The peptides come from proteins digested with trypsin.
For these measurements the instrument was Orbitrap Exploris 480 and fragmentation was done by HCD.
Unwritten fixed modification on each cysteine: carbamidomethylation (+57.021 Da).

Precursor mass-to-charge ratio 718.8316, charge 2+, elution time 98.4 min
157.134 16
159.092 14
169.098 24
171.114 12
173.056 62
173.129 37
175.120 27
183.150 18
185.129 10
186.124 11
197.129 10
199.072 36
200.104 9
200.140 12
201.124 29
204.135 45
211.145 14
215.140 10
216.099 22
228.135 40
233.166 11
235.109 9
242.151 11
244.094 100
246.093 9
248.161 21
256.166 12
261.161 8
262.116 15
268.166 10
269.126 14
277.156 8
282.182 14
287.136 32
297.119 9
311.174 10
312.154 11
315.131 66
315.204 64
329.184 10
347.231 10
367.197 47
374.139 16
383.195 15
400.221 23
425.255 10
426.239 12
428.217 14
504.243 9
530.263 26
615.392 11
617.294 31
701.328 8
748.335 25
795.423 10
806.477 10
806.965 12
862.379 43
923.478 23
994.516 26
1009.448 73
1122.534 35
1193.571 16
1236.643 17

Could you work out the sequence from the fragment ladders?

The neutral mass is 1435.649 Da for the 2+ precursor at m/z 718.8316.

The y ions, taken from the C-terminus, build up from water plus a proton (19.018):
y2 204.135: +185.117 = possibly G + K
y3 367.197: +163.062 = Y
y4 530.263: +163.066 = Y
y5 617.294: +87.031 = S
y6 748.335: +131.041 = M
y7 862.379: +114.044 = N
y8 1009.448: +147.069 = F
y9 1122.534: +113.086 = L/I
y10 1193.571: +71.037 = A
Mass difference, last y ion to MH+: 243.08 = possibly D + Q, or E + N, or G + W

In the b series, reading runs from the N-terminus and begins at a proton (1.007):
b2 173.056: +172.049 = possibly D + G
b3 244.094: +71.038 = A
b4 315.131: +71.037 = A
b5 428.217: +113.086 = L/I

Putting the steps together: (172.049 Da)AALFNMSYY(185.117 Da). This is not a full sequence. Mass does not tell L from I, so L stands for either.

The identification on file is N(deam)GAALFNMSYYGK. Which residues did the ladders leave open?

172.049: N(deam)G, 172.048 by calculation
185.117: GK, 185.116 by calculation
The whole peptide comes to 1435.644 Da, against 1435.649 measured.

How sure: 0.98
What each peak is: 244.094 b3; 1009.448 y8; 315.131 b4; 173.056 b2; 367.197 y3; 204.135 y2; 862.379 y7; 1122.534 y9; 287.136 a4; 617.294 y5; 530.263 y4; 748.335 y6; 400.221 a5; 216.099 a3; 157.134 internal AL-CO; 1193.571 y10; 428.217 b5; 256.166 internal AAL; 186.124 y2-H2O; 233.166 internal LF-CO; 185.129 internal AL; 200.104 internal GAA; 246.093 internal NM; 297.119 b4-H2O; 261.161 internal LF